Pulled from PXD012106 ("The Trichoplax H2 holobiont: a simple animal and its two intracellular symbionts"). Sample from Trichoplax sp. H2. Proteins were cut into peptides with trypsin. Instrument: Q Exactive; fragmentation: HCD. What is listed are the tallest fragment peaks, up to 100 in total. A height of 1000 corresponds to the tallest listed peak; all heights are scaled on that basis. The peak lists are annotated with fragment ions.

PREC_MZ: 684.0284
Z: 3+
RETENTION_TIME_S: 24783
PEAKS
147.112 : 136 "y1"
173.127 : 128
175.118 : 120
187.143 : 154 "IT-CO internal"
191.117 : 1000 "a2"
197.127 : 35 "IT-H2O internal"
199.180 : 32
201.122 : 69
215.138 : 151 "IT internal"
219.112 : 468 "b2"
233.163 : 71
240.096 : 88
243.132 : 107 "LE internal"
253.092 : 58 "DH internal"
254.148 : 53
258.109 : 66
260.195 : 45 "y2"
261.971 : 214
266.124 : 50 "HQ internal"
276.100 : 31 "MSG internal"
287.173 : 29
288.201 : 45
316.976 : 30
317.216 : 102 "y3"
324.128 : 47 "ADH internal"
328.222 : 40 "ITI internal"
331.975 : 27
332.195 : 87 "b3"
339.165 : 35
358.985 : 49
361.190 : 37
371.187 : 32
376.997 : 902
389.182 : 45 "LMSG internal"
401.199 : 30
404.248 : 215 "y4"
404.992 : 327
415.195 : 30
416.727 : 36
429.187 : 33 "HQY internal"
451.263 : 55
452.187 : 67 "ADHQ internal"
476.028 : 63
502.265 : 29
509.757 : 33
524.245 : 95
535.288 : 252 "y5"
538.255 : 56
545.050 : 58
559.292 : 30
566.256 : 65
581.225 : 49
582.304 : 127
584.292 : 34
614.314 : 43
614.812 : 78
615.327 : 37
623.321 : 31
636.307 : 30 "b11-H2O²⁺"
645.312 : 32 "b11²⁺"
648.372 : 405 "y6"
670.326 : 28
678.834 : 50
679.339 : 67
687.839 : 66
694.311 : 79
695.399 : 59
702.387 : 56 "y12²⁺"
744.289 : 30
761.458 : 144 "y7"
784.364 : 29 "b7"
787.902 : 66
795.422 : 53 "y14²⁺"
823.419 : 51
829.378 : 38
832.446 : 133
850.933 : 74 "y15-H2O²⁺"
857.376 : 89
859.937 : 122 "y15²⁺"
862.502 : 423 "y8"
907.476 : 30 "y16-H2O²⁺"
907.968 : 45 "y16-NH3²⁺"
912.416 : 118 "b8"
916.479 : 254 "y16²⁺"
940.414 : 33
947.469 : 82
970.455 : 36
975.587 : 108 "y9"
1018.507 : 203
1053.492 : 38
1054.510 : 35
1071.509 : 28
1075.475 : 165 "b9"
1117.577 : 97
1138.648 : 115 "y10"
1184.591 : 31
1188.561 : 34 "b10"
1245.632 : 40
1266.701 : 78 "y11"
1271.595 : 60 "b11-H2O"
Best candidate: AFLEADHQYITILMSGIK (high)
PTMs: none
Molecular formula: C94H148N22O27S
Theoretical neutral mass: 2049.0605 Da
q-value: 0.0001
Order not shown by the fragments: A1-F2, A5-D6